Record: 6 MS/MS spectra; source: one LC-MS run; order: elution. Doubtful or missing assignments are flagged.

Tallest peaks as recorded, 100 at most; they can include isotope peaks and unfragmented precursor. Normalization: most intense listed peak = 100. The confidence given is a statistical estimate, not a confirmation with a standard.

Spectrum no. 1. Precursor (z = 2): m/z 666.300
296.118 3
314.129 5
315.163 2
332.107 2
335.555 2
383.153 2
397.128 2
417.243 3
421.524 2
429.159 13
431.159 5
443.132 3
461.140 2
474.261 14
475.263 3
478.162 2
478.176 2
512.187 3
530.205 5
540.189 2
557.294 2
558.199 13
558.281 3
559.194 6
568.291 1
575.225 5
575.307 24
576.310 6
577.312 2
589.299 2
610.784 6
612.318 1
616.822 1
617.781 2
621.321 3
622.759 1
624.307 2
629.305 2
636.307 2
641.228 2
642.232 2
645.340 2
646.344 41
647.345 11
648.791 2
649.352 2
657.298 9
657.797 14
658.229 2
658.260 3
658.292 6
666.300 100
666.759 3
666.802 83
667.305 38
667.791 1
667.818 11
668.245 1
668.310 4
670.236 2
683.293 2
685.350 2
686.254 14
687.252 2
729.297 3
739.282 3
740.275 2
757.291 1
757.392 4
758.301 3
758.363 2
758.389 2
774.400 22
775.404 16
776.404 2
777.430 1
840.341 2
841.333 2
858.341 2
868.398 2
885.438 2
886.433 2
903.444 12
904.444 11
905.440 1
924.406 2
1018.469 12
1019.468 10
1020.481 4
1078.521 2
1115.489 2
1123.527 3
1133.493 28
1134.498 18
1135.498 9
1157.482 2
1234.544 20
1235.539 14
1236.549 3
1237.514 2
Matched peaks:
mz,ion
296.118,b3-H2O
314.129,b3
315.163,y6-NH3^2
332.107,TDD internal
417.243,y3
429.159,b4
474.261,y4
475.263,y4+i
530.205,a5
540.189,b5-H2O
557.294,y5-H2O
558.199,b5
558.281,y5-NH3
575.307,y5
576.310,y5+i
577.312,y5+2i
617.781,y11^2
646.344,y6
647.345,y6+i
657.298,precursor-H2O^2
657.797,precursor-H2O^2+i
658.260,a6
666.300,precursor^2
666.802,precursor^2+i
667.305,precursor^2+2i
668.245,b6-H2O
686.254,b6
687.252,b6+i
729.297,a7
739.282,b7-H2O
740.275,b7-NH3
757.291,b7
774.400,y7
775.404,y7+i
776.404,y7+2i
858.341,b8
885.438,y8-H2O
886.433,y8-H2O+i
903.444,y8
904.444,y8+i
905.440,y8+2i
1018.469,y9
1019.468,y9+i
1115.489,y10-H2O
1133.493,y10
1134.498,y10+i
1135.498,y10+2i
1157.482,b11
1234.544,y11
1235.539,y11+i
1236.549,y11+2i
Leading candidate: PTDDEQATGLER - secure, 99%
Explained intensity: 83%
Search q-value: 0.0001

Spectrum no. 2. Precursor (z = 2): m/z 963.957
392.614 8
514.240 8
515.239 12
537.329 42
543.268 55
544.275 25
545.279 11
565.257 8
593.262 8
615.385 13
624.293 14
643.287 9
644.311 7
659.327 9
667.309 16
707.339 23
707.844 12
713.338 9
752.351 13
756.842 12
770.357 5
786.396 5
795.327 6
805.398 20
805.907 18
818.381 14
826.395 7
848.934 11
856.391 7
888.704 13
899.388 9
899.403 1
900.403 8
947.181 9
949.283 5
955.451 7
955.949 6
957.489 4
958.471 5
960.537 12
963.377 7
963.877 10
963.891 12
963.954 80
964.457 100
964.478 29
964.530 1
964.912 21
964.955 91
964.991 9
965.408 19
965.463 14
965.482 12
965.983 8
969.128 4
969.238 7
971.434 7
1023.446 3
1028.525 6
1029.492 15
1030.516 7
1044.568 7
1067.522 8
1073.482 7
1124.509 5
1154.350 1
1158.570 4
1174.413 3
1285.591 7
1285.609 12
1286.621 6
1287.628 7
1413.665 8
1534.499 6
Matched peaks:
mz,ion
514.240,b5
543.268,y5
544.275,y5+i
545.279,y5+2i
624.293,b6-H2O
707.339,y13^2
707.844,y13^2+i
752.351,b7-H2O
770.357,b7
805.398,y15^2
805.907,y15^2+i
899.403,b8
955.451,precursor-NH3^2
955.949,precursor-NH3^2+i
957.489,y9
963.954,precursor^2
964.457,precursor^2+i
1028.525,y10
1124.509,b11-H2O
1285.609,y12
1286.621,y12+i
1287.628,y12+2i
1413.665,y13
Leading candidate: TESPVQQEATAQ(+0.98)IPDSPK - probable, 85%; else other - outside chance, 15%
Explained intensity: 43%
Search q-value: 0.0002

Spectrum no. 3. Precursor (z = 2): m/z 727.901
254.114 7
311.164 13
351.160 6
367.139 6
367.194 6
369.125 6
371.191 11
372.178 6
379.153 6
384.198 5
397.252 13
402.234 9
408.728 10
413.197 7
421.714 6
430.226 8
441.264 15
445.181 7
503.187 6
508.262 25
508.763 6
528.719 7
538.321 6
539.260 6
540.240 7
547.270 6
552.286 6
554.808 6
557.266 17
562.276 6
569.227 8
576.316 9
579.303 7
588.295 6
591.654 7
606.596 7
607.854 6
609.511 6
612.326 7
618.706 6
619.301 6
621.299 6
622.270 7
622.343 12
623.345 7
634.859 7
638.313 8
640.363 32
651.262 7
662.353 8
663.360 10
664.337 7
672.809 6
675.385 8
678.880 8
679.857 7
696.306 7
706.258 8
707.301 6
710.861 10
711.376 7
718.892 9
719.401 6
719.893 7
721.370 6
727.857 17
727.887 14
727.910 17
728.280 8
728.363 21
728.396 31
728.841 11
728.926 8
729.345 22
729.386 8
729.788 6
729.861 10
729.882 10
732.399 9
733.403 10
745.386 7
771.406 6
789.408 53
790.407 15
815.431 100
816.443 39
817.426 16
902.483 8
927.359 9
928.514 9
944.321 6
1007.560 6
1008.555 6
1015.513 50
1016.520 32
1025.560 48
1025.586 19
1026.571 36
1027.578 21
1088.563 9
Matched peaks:
mz,ion
311.164,b3-H2O
397.252,y3
402.234,a4
413.197,b4-NH3
430.226,b4
554.808,y10-H2O^2
612.326,y11-NH3^2
622.343,b6-H2O
623.345,b6-H2O+i
640.363,b6
662.353,y12-H2O^2
718.892,precursor-H2O^2
815.431,y7
928.514,y8
1007.560,y9-H2O
1008.555,y9-NH3
1025.586,y9
Leading candidate: LTNTPIPGTYHLK - favoured, 70%; else other - outside chance, 30%

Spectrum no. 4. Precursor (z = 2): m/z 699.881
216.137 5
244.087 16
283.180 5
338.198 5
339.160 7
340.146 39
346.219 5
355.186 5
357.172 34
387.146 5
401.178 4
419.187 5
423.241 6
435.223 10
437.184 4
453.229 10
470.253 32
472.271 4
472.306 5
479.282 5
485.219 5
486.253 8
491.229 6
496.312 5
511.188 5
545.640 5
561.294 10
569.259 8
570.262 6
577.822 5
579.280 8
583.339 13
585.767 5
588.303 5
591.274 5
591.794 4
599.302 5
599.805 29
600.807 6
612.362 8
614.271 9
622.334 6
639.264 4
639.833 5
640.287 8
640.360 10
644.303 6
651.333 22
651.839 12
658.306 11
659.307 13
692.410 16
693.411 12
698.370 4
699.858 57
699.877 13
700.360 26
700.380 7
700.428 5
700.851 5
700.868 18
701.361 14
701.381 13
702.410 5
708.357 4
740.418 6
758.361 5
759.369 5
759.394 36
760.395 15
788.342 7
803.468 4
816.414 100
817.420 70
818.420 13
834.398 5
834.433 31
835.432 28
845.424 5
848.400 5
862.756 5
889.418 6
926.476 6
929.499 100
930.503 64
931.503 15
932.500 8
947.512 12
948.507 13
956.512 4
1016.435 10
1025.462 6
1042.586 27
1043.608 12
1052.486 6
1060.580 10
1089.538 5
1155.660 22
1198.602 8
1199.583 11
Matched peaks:
mz,ion
244.087,b2
339.160,b3-H2O
340.146,b3-NH3
357.172,b3
419.187,GPTY internal
453.229,b4-NH3
470.253,b4
561.294,y5
583.339,b5
612.362,a6
640.360,b6
699.877,precursor^2
700.380,precursor^2+i
759.394,y7
760.395,y7+i
816.414,y8
817.420,y8+i
818.420,y8+2i
929.499,y9
930.503,y9+i
931.503,y9+2i
932.500,y9+3i
1042.586,y10
1155.660,y11
Leading candidate: DQLLLGPTYAT(-18.01)PK - favoured, 75%; else DQLLLGPT(-18.01)YATPK - outside chance, 10%; else other - outside chance, 15%

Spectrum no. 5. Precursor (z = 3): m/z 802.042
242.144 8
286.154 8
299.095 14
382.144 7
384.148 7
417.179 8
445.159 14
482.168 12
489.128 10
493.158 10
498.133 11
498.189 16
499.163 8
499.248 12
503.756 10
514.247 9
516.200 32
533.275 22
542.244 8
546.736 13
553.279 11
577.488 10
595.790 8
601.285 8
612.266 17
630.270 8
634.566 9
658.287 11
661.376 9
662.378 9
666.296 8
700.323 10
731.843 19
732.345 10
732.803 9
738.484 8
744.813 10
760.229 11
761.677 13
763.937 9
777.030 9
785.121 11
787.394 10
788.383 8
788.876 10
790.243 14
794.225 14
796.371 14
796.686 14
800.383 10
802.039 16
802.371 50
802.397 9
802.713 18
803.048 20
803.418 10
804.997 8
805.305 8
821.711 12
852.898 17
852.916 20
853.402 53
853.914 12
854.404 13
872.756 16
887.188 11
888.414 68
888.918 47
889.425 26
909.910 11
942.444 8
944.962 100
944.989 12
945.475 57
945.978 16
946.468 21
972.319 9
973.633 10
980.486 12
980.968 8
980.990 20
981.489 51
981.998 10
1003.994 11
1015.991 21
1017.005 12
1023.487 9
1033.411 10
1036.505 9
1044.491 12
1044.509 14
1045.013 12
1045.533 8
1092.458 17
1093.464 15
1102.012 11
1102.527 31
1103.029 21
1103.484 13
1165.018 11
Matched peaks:
mz,ion
299.095,b3-H2O
445.159,b5
498.189,b6-H2O
516.200,b6
533.275,y4
612.266,b7-NH3
661.376,y5
700.323,b8
731.843,y13^2
732.345,y13^2+i
788.383,y14^2
796.371,precursor-NH3^3
802.039,precursor^3
852.916,y15^2
888.414,y16^2
888.918,y16^2+i
889.425,y16^2+2i
942.444,b10
944.962,y17^2
980.486,y18^2
980.990,y18^2+i
1015.991,y19^2
1044.509,y20^2
1045.013,y20^2+i
1102.012,y21^2
Leading candidate: SNDGAALAELEEQAASADKPNFR - probable, 90%
Explained intensity: 36%
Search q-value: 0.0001

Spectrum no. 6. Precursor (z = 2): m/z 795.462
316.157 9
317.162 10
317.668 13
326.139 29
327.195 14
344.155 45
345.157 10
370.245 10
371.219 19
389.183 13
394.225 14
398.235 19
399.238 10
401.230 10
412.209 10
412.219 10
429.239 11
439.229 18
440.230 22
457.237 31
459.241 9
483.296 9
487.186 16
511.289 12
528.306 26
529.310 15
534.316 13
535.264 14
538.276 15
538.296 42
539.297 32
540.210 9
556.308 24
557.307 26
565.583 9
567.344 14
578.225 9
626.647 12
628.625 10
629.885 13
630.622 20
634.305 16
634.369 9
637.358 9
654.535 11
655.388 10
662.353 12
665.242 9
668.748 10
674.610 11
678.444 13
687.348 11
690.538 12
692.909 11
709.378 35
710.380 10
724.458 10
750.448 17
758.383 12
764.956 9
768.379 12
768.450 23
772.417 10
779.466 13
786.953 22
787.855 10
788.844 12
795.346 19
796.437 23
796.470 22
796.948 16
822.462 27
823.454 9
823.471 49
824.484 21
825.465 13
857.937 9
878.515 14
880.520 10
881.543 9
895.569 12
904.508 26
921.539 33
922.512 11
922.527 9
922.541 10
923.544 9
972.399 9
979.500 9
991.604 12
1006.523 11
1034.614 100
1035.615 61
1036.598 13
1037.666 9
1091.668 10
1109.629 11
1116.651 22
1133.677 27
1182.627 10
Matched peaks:
mz,ion
316.157,a5
326.139,b5-H2O
344.155,b5
345.157,b5+i
429.239,a6
439.229,b6-H2O
457.237,b6
528.306,y4-H2O
529.310,y4-H2O+i
538.296,b7-H2O
556.308,b7
567.344,y9^2
709.378,y5
710.380,y5+i
750.448,b9-H2O
768.450,b9
786.953,precursor-NH3^2
822.462,y6
881.543,b10
904.508,y7-NH3
921.539,y7
922.541,y7+i
923.544,y7+2i
1034.614,y8
1035.615,y8+i
1116.651,y9-NH3
1133.677,y9
Leading candidate: GTGGALVLVLYDK(+43.01)IK - outside chance, 35%; else other - favoured, 65%

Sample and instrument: Experimental condition: organism: Macaca fascicularis; material: sperm. Digestion was done with trypsin. Spectra were acquired on timsTOF Pro.